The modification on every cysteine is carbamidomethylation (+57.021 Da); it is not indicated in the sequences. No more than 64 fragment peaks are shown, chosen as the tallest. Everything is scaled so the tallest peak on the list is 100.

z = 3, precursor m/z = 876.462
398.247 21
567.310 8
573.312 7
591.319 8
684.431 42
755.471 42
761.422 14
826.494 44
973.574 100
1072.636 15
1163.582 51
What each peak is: 684.431 is y6, 755.471 is y7, 826.494 is y8, 973.574 is y9, 1072.636 is y10
First choice: SFLLTNGSTVEGDAYVFAAPVDILK
Match probability: 60%
Competing matches: other (confidence 40%)

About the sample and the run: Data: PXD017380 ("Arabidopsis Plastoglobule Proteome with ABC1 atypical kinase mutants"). The sample analysed here came from Arabidopsis thaliana. Recorded for this sample: strain: Col-0; time: 2.5 weeks growth; medium: soil, 16 hour photoperiod. Protease: trypsin. Spectra from Q Exactive.